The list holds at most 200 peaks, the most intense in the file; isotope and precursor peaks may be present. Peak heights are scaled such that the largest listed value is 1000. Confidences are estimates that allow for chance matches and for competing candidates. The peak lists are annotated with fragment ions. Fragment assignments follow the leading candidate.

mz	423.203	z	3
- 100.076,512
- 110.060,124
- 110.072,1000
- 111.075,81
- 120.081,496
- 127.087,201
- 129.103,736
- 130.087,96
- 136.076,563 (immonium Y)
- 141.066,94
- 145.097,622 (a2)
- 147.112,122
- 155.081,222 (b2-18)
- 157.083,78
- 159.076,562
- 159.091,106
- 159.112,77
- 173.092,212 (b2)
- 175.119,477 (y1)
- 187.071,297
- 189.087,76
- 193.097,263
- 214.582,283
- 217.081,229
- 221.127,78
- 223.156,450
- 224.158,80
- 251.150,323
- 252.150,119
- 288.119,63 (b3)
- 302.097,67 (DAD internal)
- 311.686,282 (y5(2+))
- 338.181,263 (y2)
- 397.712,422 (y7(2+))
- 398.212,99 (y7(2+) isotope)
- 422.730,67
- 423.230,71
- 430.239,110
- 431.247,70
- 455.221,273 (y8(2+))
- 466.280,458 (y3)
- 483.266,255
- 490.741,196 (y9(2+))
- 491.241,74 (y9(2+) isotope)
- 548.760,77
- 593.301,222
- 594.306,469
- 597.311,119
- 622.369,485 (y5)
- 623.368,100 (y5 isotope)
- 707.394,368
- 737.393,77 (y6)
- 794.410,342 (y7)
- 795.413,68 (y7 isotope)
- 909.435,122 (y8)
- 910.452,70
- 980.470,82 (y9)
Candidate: ATDADGDGVKYR, 99%
Modified residues: none; Chemical formula: C52H82N16O21; Calculated monoisotopic mass: 1266.5840 Da; Intensity explained: 40%; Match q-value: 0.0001; Measured neutral mass: 1266.587 Da; Residues the ladder does not order: A1-T2, G8-V9

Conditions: Species of origin: Dreissena polymorpha. For digestion, trypsin was used. Mass spectrometer used: Q Exactive HF.